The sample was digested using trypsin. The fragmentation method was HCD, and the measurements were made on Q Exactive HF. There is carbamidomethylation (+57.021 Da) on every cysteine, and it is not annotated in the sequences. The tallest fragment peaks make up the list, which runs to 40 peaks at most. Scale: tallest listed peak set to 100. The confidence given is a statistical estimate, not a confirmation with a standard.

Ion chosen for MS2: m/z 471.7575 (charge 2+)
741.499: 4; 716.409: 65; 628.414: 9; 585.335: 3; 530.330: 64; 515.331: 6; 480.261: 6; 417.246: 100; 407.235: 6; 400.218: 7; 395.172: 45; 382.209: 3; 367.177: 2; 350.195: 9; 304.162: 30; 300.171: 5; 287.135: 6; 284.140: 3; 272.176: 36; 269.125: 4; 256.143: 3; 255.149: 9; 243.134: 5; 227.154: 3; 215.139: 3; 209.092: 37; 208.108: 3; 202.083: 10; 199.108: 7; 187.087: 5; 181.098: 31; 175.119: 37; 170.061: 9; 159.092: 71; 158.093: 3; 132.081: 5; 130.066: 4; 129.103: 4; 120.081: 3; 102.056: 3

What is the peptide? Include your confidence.
EPWILER
Assignment confidence: confident

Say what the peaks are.
y3 417.25, W immonium 159.09, y5 716.41, y4 530.33, b3-H2O 395.17, b2-H2O 209.09, y1 175.12, int WI-CO 272.18, y2 304.16, y5-NH3++ 350.20, a2 199.11, y3-NH3 400.22, y2-NH3 287.14, y6++ 407.24, int LE 243.13, int WI 300.17, int PW-CO 256.14, y1-NH3 158.09, int PW 284.14, int LE-CO 215.14, a1 102.06

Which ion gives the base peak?
The ion observed at m/z 417.246 is y3. It represents the last 3 residues (LER), charge 1+.

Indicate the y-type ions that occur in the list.
y1, y2, y3, y4, y5 and y6.